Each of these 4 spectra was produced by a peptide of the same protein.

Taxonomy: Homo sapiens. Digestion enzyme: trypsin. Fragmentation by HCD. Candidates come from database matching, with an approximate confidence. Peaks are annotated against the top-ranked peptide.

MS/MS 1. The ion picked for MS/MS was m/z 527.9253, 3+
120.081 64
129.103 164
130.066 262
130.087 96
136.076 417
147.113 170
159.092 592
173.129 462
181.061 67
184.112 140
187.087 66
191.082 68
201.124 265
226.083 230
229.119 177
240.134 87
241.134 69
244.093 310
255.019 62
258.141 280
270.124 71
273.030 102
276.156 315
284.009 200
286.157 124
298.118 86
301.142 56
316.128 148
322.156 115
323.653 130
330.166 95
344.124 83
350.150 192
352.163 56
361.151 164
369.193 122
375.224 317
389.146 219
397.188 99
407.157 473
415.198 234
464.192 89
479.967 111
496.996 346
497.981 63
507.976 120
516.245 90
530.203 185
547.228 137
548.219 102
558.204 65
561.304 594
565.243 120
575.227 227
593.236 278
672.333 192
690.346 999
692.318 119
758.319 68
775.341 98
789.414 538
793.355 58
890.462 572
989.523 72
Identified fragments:
- 129.103: y1-18
- 130.087: y1-17
- 136.076: imm Y
- 147.113: y1
- 159.092: imm W
- 173.129: int VT-28
- 201.124: int VT
- 226.083: b2-18
- 229.119: int VE
- 244.093: b2
- 276.156: y2
- 286.157: int WV
- 298.118: int EW-18
- 316.128: int EW
- 322.156: int YW-28
- 330.166: int TVE
- 350.150: int YW
- 375.224: y3
- 389.146: b3-18
- 397.188: int VEW-18
- 407.157: b3
- 415.198: int VEW
- 464.192: int NYW
- 516.245: int TVEW
- 561.304: y4
- 565.243: a4
- 575.227: b4-18
- 593.236: b4
- 672.333: y5-18
- 690.346: y5
- 775.341: b6-18
- 789.414: y6
- 793.355: b6
- 890.462: y7
- 989.523: y8
Proposed peptides:
#1 ENYWVTVEWVEK, probability 99%

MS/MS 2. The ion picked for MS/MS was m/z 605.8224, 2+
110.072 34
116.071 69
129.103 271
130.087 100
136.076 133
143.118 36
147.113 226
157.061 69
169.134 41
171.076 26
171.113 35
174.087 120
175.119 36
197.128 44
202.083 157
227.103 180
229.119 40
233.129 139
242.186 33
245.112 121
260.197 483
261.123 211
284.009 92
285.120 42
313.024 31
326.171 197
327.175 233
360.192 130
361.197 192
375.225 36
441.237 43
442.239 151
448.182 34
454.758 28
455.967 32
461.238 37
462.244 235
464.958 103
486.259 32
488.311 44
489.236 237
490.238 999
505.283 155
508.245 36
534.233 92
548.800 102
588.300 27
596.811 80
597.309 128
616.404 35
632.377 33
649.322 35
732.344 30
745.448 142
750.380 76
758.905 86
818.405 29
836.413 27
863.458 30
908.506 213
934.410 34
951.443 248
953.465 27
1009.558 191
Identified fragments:
- 129.103: y1-18
- 130.087: y1-17
- 136.076: imm Y
- 147.113: y1
- 174.087: a2
- 202.083: b2
- 242.186: y2-18
- 260.197: y2
- 285.120: b3-18
- 375.225: y3
- 448.182: b4-18
- 454.758: y7(2+)
- 486.259: int EKLD
- 488.311: y4
- 505.283: y8(2+)
- 548.800: y9(2+)
- 596.811: prec-18(2+)
- 597.309: prec-17(2+)
- 616.404: y5
- 745.448: y6
- 818.405: b7-18
- 836.413: b7
- 908.506: y7
- 934.410: b8-17
- 951.443: b8
- 1009.558: y8
Proposed peptides:
#1 NSTYEKLDLK, probability 99%

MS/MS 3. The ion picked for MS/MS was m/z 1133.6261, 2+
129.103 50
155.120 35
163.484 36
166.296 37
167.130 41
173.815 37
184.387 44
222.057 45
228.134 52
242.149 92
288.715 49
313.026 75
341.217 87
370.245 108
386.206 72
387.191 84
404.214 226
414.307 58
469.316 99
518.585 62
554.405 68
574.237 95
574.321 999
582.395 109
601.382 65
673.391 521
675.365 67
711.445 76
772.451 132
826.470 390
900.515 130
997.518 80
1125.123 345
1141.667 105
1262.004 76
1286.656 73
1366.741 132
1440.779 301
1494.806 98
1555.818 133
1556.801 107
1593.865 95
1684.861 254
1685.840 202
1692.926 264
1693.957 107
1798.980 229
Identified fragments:
- 129.103: y1-18
- 228.134: int QV
- 242.149: int LQ
- 341.217: int LQV
- 370.245: b3
- 386.206: y3-18
- 387.191: y3-17
- 404.214: y3
- 469.316: b4
- 554.405: a5
- 574.321: y5
- 582.395: b5
- 673.391: y6
- 675.365: b12-17(2+)
- 711.445: b6
- 772.451: y7
- 826.470: b7
- 900.515: y8
- 997.518: b9
- 1125.123: prec-17(2+)
- 1141.667: y10
- 1366.741: b12
- 1440.779: y13
- 1494.806: b13
- 1555.818: y14
- 1593.865: b14
- 1684.861: y15
- 1692.926: b15
Proposed peptides:
#1 KLQVLEDGNQQIQVVGLQEK, probability 99%

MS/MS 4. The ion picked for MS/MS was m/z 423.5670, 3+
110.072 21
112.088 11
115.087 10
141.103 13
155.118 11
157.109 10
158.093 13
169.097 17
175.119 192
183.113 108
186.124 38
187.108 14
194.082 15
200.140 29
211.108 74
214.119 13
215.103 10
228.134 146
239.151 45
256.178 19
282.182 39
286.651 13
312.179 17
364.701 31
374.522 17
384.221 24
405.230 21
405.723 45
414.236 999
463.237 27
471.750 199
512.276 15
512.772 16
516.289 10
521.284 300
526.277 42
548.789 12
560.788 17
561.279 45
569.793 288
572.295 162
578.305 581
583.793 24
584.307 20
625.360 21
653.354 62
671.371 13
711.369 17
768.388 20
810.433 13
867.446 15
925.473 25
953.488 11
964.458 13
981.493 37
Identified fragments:
- 110.072: imm H
- 112.088: imm R-17
- 157.109: y1-18
- 158.093: y1-17
- 175.119: y1
- 186.124: int NV-28
- 187.108: int VD-28
- 200.140: a2
- 211.108: b2-17
- 214.119: int NV
- 215.103: int VD
- 228.134: b2
- 256.178: int VR
- 286.651: y4(2+)
- 312.179: y2
- 364.701: y5(2+)
- 405.723: y6-17(2+)
- 414.236: y6(2+)
- 463.237: y7-17(2+)
- 471.750: y7(2+)
- 512.276: y8-18(2+)
- 512.772: y8-17(2+)
- 521.284: y8(2+)
- 569.793: y9-17(2+)
- 572.295: y4
- 578.305: y9(2+)
- 711.369: y5-17
- 810.433: y6-17
- 925.473: y7-17
Proposed peptides:
#1 LNVDVRPYHR, probability 99%

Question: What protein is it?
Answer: Kinesin-like protein KIF2B (KIF2B, Q8N4N8).

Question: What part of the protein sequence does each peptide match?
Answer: ENYWVTVEWVEK (52-63), NSTYEKLDLK (342-351), KLQVLEDGNQQIQVVGLQEK (373-392), LNVDVRPYHR (543-552).

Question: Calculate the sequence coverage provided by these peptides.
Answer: Residues covered: 52; residues in the protein: 673; coverage: 8%.